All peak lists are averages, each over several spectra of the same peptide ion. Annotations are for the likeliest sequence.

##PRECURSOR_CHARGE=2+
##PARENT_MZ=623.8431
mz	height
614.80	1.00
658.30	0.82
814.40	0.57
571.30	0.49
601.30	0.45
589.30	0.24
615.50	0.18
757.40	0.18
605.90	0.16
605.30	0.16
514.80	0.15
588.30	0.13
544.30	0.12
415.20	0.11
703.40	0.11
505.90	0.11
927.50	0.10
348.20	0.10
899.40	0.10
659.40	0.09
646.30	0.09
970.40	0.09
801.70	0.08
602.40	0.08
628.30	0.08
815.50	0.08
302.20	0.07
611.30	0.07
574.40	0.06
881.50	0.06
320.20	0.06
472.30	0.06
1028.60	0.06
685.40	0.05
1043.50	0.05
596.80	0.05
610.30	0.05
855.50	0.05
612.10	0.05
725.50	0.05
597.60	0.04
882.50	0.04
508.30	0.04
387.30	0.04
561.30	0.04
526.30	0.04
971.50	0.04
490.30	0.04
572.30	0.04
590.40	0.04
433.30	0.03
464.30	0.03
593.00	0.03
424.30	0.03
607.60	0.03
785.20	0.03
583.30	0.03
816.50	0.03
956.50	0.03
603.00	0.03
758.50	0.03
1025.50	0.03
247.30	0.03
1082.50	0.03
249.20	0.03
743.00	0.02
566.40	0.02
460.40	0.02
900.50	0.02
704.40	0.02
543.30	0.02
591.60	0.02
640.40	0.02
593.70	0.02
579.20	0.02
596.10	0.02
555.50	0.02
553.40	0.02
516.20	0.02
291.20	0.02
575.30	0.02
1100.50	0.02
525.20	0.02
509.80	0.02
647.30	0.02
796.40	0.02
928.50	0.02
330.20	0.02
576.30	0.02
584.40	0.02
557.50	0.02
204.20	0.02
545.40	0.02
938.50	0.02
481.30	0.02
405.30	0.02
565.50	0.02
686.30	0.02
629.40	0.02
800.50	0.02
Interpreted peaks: 291.20: y3 +SGK, 348.20: y4 +G, 544.30: y6 +PV, 601.30: y7 +G, 658.30: y8 +G, 757.40: y9 +V, 814.40: y10 +G, 927.50: y11 +I, 1028.60: y12 +T, 514.80: y12 2+, 588.30: y13 2+ +F, 320.20: b3 +AFT, 433.30: b4 +I, 490.30: b5 +G, 589.30: b6 +V, 646.30: b7 +G, 703.40: b8 +G, 899.40: b10 +PV, 956.50: b11 +G, 1043.50: b12 +S, 1100.50: b13 +G, 526.30: y6-H2O, 583.30: y7-H2O, 640.40: y8-H2O, 796.40: y10-H2O, 505.90: y12-H2O 2+, 302.20: b3-H2O, 415.20: b4-H2O, 472.30: b5-H2O, 571.30: b6-H2O, 628.30: b7-H2O, 685.40: b8-H2O, 881.50: b10-H2O, 938.50: b11-H2O, 1025.50: b12-H2O, 1082.50: b13-H2O, 561.30: a6, 614.80: precursor-H2O 2+, 545.40: y6 isotope, 590.40: b6 isotope, 602.40: y7 isotope, 629.40: b7-H2O isotope, 647.30: b7 isotope, 659.40: y8 isotope, 686.30: b8-H2O isotope, 704.40: b8 isotope, 758.50: y9 isotope, 815.50: y10 isotope, 882.50: b10-H2O isotope, 900.50: b10 isotope
Call: AFTIGVGGPVGSGK (confidence 0.99)
Modifications: none | Molecular formula: C56H91N15O17 | Matched intensity: 76% | Backbone bonds with an ion: 12 of 13 | Protein: Uncharacterized urease accessory protein ureG-like (SPCPB16A4.05c, Q96WV0) | Position in protein: 86-99

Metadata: In terms of species, the sample is from Schizosaccharomyces pombe. How were the ions fragmented? By CID. Low-resolution MS/MS; allow 0.5 m/z on fragment masses.